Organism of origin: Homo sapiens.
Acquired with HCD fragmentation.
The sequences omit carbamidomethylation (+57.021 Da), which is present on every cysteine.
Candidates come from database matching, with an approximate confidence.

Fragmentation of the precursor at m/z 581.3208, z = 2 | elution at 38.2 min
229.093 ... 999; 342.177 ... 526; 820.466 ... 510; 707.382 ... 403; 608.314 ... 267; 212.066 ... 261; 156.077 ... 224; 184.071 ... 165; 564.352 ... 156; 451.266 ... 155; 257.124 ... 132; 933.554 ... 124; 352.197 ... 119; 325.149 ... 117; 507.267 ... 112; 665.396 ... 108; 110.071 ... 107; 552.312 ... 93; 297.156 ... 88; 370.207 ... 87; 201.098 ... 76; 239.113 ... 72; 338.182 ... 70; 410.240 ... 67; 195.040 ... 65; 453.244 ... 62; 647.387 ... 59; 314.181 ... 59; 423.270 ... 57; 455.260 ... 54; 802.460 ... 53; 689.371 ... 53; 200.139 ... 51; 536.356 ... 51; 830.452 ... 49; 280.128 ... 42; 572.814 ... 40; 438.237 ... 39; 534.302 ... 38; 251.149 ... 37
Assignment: NNIIVTHLTH [99%]
Mods: none; Theoretical neutral mass: 1160.6302 Da; Precursor error: -2.7 ppm; Matched intensity: 81%; Cleavages seen: 8 of 9; Taxon: Homo sapiens; Measured neutral mass: 1160.627 Da
Assignments: 229.093 b2; 342.177 b3; 820.466 y7; 707.382 y6; 608.314 y5; 212.066 b2-NH3; 156.077 y1; 451.266 int IVTH; 257.124 y2; 933.554 y8; 352.197 y3-H2O; 325.149 b3-NH3; 507.267 y4; 110.071 imm. H; 370.207 y3; 201.098 a2; 239.113 y2-H2O; 338.182 int VTH; 453.244 int THLT; 314.181 a3; 455.260 b4; 802.460 y7-H2O; 689.371 y6-H2O; 572.814 p-NH3(2+); 438.237 b4-NH3; 251.149 int HL